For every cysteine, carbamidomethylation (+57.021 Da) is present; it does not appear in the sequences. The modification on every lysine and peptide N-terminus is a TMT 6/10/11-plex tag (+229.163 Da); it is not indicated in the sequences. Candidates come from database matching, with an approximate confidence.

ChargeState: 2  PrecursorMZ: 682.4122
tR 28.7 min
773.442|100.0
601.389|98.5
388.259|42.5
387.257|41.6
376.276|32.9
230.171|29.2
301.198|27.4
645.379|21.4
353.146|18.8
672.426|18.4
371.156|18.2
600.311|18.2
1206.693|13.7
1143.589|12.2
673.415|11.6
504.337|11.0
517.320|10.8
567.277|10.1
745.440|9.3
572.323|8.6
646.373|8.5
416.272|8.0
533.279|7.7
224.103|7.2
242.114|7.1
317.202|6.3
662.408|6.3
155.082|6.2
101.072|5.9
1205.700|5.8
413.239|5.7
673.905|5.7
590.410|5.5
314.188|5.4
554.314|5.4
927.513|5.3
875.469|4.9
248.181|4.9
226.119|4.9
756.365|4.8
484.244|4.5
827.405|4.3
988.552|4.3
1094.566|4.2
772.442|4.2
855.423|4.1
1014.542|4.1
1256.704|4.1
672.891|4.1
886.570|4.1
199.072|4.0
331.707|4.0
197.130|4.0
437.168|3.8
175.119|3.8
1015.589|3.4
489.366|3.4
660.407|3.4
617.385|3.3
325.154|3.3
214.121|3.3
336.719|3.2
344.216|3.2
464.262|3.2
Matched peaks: 376.276 (y1), 489.366 (y2), 590.410 (y3), 416.272 (y5²⁺), 317.202 (b1), 533.279 (b3), 646.373 (b4), 875.469 (b6), 988.552 (b7), 673.415 (prec-H2O²⁺), 673.905 (prec-NH3²⁺), 101.072 (immonium Q), 230.171 (whole tag)
Putative peptide: SSELQTIK
Chance of being right: 0.90
Close rivals: none
Calculated monoisotopic mass: 1362.8124 Da
Backbone bonds with an ion: 6 of 7
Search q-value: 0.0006
Protein match: RALY heterogeneous nuclear ribonucleoprotein (Raly, E9PTI6)
Protein positions: 168-175
Protein's organism: Rattus norvegicus

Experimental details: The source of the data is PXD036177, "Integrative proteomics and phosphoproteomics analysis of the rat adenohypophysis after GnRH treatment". Species sampled: Rattus norvegicus. Sample details: material: adenohypophysis; multiplexed conditions: negative control and GnRH (gonadorelin) treated. The enzyme used for digestion was trypsin. How were the spectra acquired? On Q Exactive HF, using HCD.